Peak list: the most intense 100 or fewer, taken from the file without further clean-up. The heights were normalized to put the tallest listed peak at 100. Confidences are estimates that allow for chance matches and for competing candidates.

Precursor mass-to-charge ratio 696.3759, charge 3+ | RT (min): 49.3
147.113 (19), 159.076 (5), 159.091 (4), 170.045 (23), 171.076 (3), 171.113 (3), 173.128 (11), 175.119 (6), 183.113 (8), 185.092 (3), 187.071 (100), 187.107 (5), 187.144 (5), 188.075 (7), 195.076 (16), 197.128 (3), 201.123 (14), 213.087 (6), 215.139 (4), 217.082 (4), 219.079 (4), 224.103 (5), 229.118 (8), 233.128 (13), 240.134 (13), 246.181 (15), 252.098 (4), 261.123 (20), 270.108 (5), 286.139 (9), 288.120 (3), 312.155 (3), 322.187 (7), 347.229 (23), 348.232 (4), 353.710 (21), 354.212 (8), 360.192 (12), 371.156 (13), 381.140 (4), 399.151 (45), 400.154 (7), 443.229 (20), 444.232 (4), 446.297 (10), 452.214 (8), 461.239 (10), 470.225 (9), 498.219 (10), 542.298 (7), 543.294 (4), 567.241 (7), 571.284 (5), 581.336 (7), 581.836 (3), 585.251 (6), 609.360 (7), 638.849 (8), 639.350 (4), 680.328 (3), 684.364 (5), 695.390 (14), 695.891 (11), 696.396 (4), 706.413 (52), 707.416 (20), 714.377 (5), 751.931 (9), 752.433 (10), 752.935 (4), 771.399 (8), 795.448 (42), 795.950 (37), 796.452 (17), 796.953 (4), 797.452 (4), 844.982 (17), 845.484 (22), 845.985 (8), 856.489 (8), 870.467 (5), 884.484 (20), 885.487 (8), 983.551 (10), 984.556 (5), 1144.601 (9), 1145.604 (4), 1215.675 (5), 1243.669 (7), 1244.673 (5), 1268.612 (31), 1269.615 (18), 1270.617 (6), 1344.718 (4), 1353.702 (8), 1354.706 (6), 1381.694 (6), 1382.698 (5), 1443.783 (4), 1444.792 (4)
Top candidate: [Gln->pyro-Glu]-QTGEVSLLDREGIPYVTVK, 99%
Modifications: cyclisation to pyroglutamate on the N-terminus | Formula: C93H151N23O31 | Calculated monoisotopic mass: 2086.0946 Da | Mass error: +5.4 ppm | Bond coverage: 14 of 18 | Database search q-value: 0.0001 | Precursor neutral mass: 2086.106 Da | Order taken from the database: Q1-T2, R10-G12
Marked peaks: y1 at 147.113 | int. TG at 159.076 | int. GI at 171.113 | int. SL-CO at 173.128 | int. SL-H2O at 183.113 | a2 at 185.092 | int. GE at 187.071 | int. VS at 187.107 | int. GE iso1 at 188.075 | b2-H2O at 195.076 | int. SL at 201.123 | b2 at 213.087 | y4-NH3 2+ at 215.139 | int. EV at 229.118 | int. PY-CO at 233.128 | y2 at 246.181 | b3-H2O at 252.098 | int. PY at 261.123 | b3 at 270.108 | int. GEV at 286.139 | int. TGE at 288.120 | y3 at 347.229 | y3 iso1 at 348.232 | y6 2+ at 353.710 | y6 2+ iso1 at 354.212 | int. PYV at 360.192 | a4 at 371.156 | b4-H2O at 381.140 | b4 at 399.151 | b4 iso1 at 400.154 | y4 at 446.297 | int. PYVT at 461.239 | a5 at 470.225 | b5 at 498.219 | b6-H2O at 567.241 | y10 2+ at 581.336 | y10 2+ iso1 at 581.836 | b6 at 585.251 | y5 at 609.360 | y11 2+ at 638.849 | y11 2+ iso1 at 639.350 | b7-H2O at 680.328 | y6 at 706.413 | y6 iso1 at 707.416 | y13 2+ at 751.931 | y13 2+ iso1 at 752.433 | y13 2+ iso2 at 752.935 | y14 2+ at 795.448 | y14 2+ iso1 at 795.950 | y14 2+ iso2 at 796.452 | y14 2+ iso3 at 796.953 | y15 2+ at 844.982 | y15 2+ iso1 at 845.484 | y15 2+ iso2 at 845.985 | b12 at 1268.612 | b12 iso1 at 1269.615 | b12 iso2 at 1270.617 | a13 at 1353.702 | a13 iso1 at 1354.706 | b13 at 1381.694 | b13 iso1 at 1382.698

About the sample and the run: Derived from Roseburia intestinalis L1-82. The study asks how the gut Firmicute Roseburia intestinalis degrades dietary β-mannans. Cultures grown on YCFA with glucose or acetylated galactoglucomannan (AcGGM) as sole carbon source were compared by label-free proteomics of gel-fractionated proteins. Mid-exponential cultures; bead-beating lysis, TCA precipitation, SDS-PAGE cut into five slices, in-gel tryptic digestion, C18 ZipTip desalting; nanoLC-MS/MS on Q Exactive; MaxQuant label-free quantification. The sample: strain: L1-82; genome: PRJNA30005; medium: YCFA with 0.5% glucose; time: mid-exponential phase. The protease here was trypsin. Fragmentation was carried out by HCD, with Q Exactive as the instrument.